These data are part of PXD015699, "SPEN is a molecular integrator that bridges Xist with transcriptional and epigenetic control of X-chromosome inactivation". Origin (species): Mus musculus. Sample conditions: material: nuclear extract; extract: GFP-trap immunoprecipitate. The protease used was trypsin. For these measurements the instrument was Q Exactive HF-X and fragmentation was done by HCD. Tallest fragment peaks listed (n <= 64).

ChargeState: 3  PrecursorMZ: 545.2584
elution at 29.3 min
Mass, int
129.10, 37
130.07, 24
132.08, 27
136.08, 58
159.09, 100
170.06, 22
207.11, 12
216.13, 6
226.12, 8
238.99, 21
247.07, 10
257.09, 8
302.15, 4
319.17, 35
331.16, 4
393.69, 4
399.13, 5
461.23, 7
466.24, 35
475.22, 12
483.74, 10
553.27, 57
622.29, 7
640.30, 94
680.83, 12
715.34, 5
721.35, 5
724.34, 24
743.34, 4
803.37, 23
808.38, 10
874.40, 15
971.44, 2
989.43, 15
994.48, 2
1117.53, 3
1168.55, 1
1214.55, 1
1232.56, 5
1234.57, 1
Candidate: WSKDKDAYSSFGSR (confidence 99%)
Modified residues: none | Monoisotopic mass: 1632.7532 Da | Backbone bonds with an ion: 11 of 13 | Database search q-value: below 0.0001 | From protein: Putative ATP-dependent RNA helicase Pl10 (D1Pas1, P16381) | Residues: 60-73 | Residues the ladder does not order: G12-R14
Assigned peaks: 136.08 [immonium Y] | 159.09 [immonium W] | 216.13 [SK internal] | 302.15 [y3-NH3] | 319.17 [y3] | 331.16 [SKD internal] | 466.24 [y4] | 553.27 [y5] | 622.29 [y6-H2O] | 640.30 [y6] | 680.83 [y12++] | 715.34 [y13-H2O++] | 724.34 [y13++] | 743.34 [b6-NH3] | 803.37 [y7] | 874.40 [y8] | 989.43 [y9] | 1117.53 [y10] | 1214.55 [y11-H2O] | 1232.56 [y11]